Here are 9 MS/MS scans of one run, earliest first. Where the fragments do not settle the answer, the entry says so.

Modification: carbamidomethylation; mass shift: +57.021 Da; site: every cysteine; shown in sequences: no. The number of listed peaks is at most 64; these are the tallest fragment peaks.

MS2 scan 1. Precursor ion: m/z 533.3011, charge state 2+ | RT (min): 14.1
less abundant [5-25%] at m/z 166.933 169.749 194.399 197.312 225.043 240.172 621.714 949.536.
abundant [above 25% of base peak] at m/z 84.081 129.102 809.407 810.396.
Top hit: KKPSDSLYK (60%)
Annotated peaks: y7 809.407, y1-H2O 129.102, b2-NH3 240.172, immonium K-NH3 84.081

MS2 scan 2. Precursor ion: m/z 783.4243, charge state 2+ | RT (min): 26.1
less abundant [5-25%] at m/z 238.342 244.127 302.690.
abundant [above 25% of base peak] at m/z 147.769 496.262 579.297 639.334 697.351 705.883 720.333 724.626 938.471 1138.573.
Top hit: VGSLATVEQGKPHSR (60%)
Annotated peaks: y4 496.262, y8 938.471, b3 244.127

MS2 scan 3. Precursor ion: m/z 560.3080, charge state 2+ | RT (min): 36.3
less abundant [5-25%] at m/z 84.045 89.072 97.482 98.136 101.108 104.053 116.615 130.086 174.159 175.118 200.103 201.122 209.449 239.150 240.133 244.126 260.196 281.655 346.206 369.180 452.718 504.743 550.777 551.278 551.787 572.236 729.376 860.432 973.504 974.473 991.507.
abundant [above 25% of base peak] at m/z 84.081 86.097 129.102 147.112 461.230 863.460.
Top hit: KQTEELMLK (99%)
Monoisotopic mass: 1118.6005 Da; Protein match: histidine kinase (BATR1942_04760, A0ABM5LVL5); Residues: 381-389; Protein's organism: Bacillus atrophaeus; Residues the ladder does not order: T3-E4, E5-L6
Annotated peaks: y1 147.112, y2 260.196, y7 863.460, y8 991.507, b4 2+ 244.126, b6 729.376, b7 860.432, b8 973.504, y1-H2O 129.102, y1-NH3 130.086, y8-NH3 974.473, b2-H2O 239.150, b2-NH3 240.133, a1 101.108, parent-NH3 2+ 551.787, immonium E-H2O 84.045, immonium K-NH3 84.081, immonium L/I 86.097, immonium M 104.053

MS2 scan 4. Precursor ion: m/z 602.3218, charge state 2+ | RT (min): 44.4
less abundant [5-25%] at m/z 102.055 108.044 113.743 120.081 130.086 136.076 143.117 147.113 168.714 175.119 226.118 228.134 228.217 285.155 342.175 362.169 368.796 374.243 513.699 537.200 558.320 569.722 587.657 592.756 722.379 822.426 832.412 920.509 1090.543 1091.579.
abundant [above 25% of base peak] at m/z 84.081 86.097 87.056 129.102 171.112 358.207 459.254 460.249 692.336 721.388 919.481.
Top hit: LGNPTYVTPNK (99%)
Monoisotopic mass: 1202.6295 Da; Protein match: 6-phosphogluconolactonase (BATR1942_04190, A0ABN3Z899); Residues: 40-50; Protein's organism: Bacillus atrophaeus; Residues the ladder does not order: P9-N10
Annotated peaks: y1 147.113, y3 358.207, y4 459.254, y5 558.320, y6 721.388, y7 822.426, y8 919.481, y8 2+ 460.249, y10 1090.543, b2 171.112, b3 285.155, y1-H2O 129.102, y1-NH3 130.086, a2 143.117, int PTY 362.169, immonium K-NH3 84.081, immonium L/I 86.097, immonium N 87.056, immonium Y 136.076

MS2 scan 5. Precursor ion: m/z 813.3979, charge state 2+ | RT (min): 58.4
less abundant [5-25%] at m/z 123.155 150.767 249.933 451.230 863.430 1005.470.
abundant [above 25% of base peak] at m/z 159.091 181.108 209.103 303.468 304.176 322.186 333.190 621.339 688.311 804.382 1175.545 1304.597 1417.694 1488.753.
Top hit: HAIEGLSEEQAQWK (90%)
Monoisotopic mass: 1624.7845 Da; Protein match: DinB-like domain-containing protein (BATR1942_15205, A0ABN3ZDA4); Residues: 26-39; Protein's organism: Bacillus atrophaeus; Residues the ladder does not order: G5-L6, S7-Q12, W13-K14
Annotated peaks: y2 333.190, y8 1005.470, y11 1304.597, y12 1417.694, y13 1488.753, b2 209.103, b3 322.186, b4 451.230, b6 621.339, b3-H2O 304.176, a2 181.108, parent-H2O 2+ 804.382, immonium W 159.091

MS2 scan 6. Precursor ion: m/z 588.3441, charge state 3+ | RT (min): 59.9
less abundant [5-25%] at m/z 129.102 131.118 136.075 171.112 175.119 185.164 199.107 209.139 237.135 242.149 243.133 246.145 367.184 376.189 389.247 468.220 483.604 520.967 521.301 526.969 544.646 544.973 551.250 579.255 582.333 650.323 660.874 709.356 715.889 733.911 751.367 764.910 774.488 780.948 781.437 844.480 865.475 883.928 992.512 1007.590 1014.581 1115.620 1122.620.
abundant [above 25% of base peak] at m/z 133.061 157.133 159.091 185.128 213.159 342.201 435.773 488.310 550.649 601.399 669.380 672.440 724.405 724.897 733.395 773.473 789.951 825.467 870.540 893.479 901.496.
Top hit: LALQSKDHPTALVLTR (99%)
Monoisotopic mass: 1762.0101 Da; Protein match: Transketolase (BATR1942_06975, A0ABM5LWU4); Residues: 505-520; Protein's organism: Bacillus atrophaeus; Residues the ladder does not order: L3-Q4, S5-K6, L14-T15
Annotated peaks: y1 175.119, y3 389.247, y4 488.310, y5 601.399, y6 672.440, y7 773.473, y8 870.540, y8 2+ 435.773, y9 1007.590, y10 1122.620, y12 2+ 669.380, y14 2+ 789.951, y14 3+ 526.969, y15 2+ 825.467, y15 3+ 550.649, b2 185.128, b8 893.479, y12-NH3 2+ 660.874, y13-H2O 2+ 724.405, y13-NH3 2+ 724.897, y14-H2O 2+ 780.948, y14-NH3 2+ 781.437, a2 157.133, parent-H2O 3+ 582.333, int PT-CO 171.112, int LV-CO 185.164, int PT 199.107, int LV 213.159, int LQ 242.149, int SKDH 468.220
Probably mixed in: HVGQEVTIGAWVANKR, charge 3, m/z 588.99; its peaks: b2 237.135, b6 650.323, b7 751.367, y7 844.480, y8 901.496, b10 992.512, y9 1014.581, y10 1115.620

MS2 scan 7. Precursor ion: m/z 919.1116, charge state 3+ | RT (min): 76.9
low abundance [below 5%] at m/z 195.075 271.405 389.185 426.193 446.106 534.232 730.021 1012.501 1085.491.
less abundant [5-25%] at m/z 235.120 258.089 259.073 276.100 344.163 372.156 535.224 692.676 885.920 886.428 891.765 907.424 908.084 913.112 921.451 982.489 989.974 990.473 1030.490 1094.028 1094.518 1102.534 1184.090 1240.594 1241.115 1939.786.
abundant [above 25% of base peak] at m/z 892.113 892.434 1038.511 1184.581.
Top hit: QM[+15.9949]IYQPHAFEAVTHGYFYQRPR (90%)
Monoisotopic mass: 2754.3125 Da; Protein match: Cell wall hydrolase (BATR1942_19960, A0ABM5M444); Residues: 56-77; Protein's organism: Bacillus atrophaeus; Residues the ladder does not order: Q1-M2, F9-R22
Annotated peaks: y14 2+ 885.920, y15 2+ 921.451, y16 2+ 989.974, y17 2+ 1038.511, y18 2+ 1102.534, y19 2+ 1184.090, y20 2+ 1240.594, b2 276.100, b3 389.185, y7-NH3 1012.501, y18-NH3 2+ 1094.028, b2-H2O 258.089, b2-NH3 259.073, b3-NH3 372.156, b4-H2O 534.232, b4-NH3 535.224, parent-H2O 3+ 913.112, y14 2+ iso1 886.428, y16 2+ iso1 990.473

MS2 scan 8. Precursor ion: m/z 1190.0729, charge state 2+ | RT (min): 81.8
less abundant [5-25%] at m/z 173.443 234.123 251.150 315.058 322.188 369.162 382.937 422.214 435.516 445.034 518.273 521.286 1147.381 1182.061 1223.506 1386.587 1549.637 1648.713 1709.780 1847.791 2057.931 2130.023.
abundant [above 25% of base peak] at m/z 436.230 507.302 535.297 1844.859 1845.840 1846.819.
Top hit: IHANVPVVYYGTGEENDFQAR (90%)
Monoisotopic mass: 2378.1291 Da; Protein match: UDP-N-acetylmuramate--L-alanine ligase (murC, A0ABM5LZY5); Residues: 212-232; Protein's organism: Bacillus atrophaeus; Residues the ladder does not order: I1-H2, P6-V7, G11-D17, F18-R21
Annotated peaks: y4 521.286, y11 1223.506, y12 1386.587, y13 1549.637, y14 1648.713, y16 1844.859, y18 2057.931, b2 251.150, b3 322.188, b4 436.230, b5 535.297, b5-NH3 518.273, a5 507.302, int HANV 422.214

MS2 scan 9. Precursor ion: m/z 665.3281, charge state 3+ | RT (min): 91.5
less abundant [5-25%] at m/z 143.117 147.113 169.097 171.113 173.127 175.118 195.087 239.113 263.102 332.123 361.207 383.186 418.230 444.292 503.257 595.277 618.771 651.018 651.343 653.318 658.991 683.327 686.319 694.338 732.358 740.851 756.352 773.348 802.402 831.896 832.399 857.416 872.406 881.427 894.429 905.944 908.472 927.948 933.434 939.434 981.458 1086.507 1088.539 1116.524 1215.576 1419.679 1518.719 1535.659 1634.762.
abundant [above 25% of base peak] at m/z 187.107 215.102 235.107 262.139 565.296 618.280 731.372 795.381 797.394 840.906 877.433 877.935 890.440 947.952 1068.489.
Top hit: VDVSIDRDGELTEFGVDK (99%)
Monoisotopic mass: 1992.9640 Da; Protein match: Stage V sporulation germinant protein (BATR1942_09975, A0ABM5LYZ0); Residues: 108-125; Protein's organism: Bacillus atrophaeus; Residues the ladder does not order: R7-E10
Annotated peaks: y1 147.113, y2 262.139, y3 361.207, y4 418.230, y5 565.296, y6 694.338, y7 795.381, y8 908.472, y12 2+ 683.327, y13 2+ 740.851, y14 2+ 797.394, y15 2+ 840.906, y16 2+ 890.440, y17 2+ 947.952, b2 215.102, b10 1086.507, y15-H2O 2+ 831.896, y15-NH3 2+ 832.399, y16-H2O 2+ 881.427, y17-NH3 2+ 939.434, b4-H2O 383.186, b10-H2O 1068.489, a2 187.107

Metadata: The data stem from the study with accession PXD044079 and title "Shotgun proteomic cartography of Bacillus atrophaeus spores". The sample is from Bacillus atrophaeus ATCC 9372. Experimental condition: strain: ATCC 9372; material: spores; extract: SDS-PAGE single band, trypsin digest. The proteins were cleaved with trypsin. Acquisition instrument: Q Exactive HF.